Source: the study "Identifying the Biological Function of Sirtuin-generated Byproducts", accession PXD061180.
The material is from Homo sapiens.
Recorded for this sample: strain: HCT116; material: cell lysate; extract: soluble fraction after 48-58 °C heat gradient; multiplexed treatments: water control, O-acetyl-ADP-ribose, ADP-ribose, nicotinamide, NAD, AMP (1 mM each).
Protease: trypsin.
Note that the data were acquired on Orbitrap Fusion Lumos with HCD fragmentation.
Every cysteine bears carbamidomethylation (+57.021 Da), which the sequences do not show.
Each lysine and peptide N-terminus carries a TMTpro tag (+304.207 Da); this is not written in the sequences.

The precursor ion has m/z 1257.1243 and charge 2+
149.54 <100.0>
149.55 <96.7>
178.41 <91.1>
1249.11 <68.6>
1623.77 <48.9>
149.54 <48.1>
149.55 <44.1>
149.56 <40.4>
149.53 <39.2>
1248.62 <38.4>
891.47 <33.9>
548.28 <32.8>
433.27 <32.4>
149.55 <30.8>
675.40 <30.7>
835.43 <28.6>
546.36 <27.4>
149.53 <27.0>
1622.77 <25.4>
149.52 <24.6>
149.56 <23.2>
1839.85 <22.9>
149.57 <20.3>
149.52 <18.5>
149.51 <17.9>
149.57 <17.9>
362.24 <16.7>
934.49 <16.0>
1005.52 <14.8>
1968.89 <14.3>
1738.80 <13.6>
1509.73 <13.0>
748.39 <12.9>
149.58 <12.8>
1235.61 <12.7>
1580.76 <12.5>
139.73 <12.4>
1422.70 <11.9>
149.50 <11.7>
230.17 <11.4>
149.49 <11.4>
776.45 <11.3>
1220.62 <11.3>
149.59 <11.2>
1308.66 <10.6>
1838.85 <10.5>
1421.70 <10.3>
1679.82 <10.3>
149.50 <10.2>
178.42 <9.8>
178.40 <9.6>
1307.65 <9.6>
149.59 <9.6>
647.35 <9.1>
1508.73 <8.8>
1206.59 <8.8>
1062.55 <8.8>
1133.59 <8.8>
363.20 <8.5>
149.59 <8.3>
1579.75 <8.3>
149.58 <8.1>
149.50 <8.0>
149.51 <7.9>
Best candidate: GALETDNSNSSAQVSTVGQTSR
ID confidence: 99%
Formula: C94[13C]7H170N30[15N]2O42; Error: +0.6 ppm; Source protein: Trinucleotide repeat-containing gene 6B protein (TNRC6B, Q9UPQ9); Position in protein: 323-344; Species: Homo sapiens; Neutral mass: 2512.234 Da; Residues whose order the peaks leave open: G18-Q19, T20-R22
Annotation: [(363.20, "y3"), (548.28, "y5"), (647.35, "y6"), (748.39, "y7"), (835.43, "y8"), (934.49, "y9"), (1062.55, "y10"), (1133.59, "y11"), (1220.62, "y12"), (1307.65, "y13"), (1421.70, "y14"), (1508.73, "y15"), (1622.77, "y16"), (1838.85, "y18"), (362.24, "b1"), (433.27, "b2"), (546.36, "b3"), (675.40, "b4"), (776.45, "b5"), (891.47, "b6"), (1005.52, "b7"), (1206.59, "b9"), (1579.75, "b13"), (1248.62, "precursor-17^2"), (1249.11, "precursor-17^2 isotope"), (1308.66, "y13 isotope"), (1422.70, "y14 isotope"), (1509.73, "y15 isotope"), (1580.76, "b13 isotope"), (1623.77, "y16 isotope"), (1839.85, "y18 isotope")]